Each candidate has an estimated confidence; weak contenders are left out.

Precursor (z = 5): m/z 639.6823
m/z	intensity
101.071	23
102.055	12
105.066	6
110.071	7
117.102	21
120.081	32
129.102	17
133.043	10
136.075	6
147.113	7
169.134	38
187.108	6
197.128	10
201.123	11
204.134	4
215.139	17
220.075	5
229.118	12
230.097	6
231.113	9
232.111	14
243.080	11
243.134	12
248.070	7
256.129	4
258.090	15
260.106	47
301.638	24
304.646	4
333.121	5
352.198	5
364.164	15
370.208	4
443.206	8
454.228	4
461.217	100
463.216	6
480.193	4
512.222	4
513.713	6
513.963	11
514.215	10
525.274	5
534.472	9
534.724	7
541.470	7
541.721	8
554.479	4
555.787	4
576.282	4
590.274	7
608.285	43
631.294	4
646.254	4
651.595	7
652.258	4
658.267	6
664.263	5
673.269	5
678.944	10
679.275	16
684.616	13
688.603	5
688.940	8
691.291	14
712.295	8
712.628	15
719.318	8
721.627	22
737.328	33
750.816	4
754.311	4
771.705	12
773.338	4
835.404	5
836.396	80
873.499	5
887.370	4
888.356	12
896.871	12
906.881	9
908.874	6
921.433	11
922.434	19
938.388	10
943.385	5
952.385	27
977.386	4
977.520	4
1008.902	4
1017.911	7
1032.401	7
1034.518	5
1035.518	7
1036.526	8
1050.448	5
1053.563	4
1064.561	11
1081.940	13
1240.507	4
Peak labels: y1 at 147.113, y2 at 204.134, y3 at 364.164, y4 at 461.217, y4++ at 231.113, y5 at 608.285, y5++ at 304.646, y6 at 737.328, y7 at 836.396, b2 at 260.106, b9++ at 514.215, b15++ at 887.370, b17++ at 1017.911, b17+++ at 678.944, b18++ at 1081.940, b18+++ at 721.627, y1-H2O at 129.102, y2-NH3 at 187.108, y4-H2O at 443.206, y6-H2O at 719.318, b17-H2O++ at 1008.902, a2 at 232.111, int. PV-CO at 169.134, int. PV at 197.128, int. LD-CO at 201.123, int. C[Carbamidomethyl]S-CO at 220.075, int. LD at 229.118, int. PC[Carbamidomethyl]-CO at 230.097, int. C[Carbamidomethyl]S at 248.070, int. PC[Carbamidomethyl] at 258.090, int. C[Carbamidomethyl]AT at 333.121, Imm-Q at 101.071, Imm-E at 102.055, Imm-H at 110.071, Imm-F at 120.081, Imm-C(cam) at 133.043, Imm-Y at 136.075, b17+++ M+1 at 679.275
First choice: VC[Carbamidomethyl]SC[Carbamidomethyl]ATGYKLDEDHHTC[Carbamidomethyl]QPVVEFPC[Carbamidomethyl]GK - 90%
PTMs: carbamidomethylation on C2, carbamidomethylation on C4, carbamidomethylation on C17 and carbamidomethylation on C25; Molecular formula: C134H204N38O45S4; Theoretical neutral mass: 3193.3726 Da; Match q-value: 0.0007; Organism: Xenopus laevis; Measured neutral mass: 3193.375 Da; Order not shown by the fragments: V1-C2, S3-K9, L10-H15, T16-C17, P19-V20

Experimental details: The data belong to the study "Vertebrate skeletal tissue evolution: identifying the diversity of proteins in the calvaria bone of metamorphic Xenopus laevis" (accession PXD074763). Sample species: Xenopus laevis. Sample details: material: calvaria bone (frontoparietal); time: stage NF60 (metamorphic tadpole). Protein cleavage by trypsin. Mass spectrometer Q Exactive HF-X, fragmentation HCD.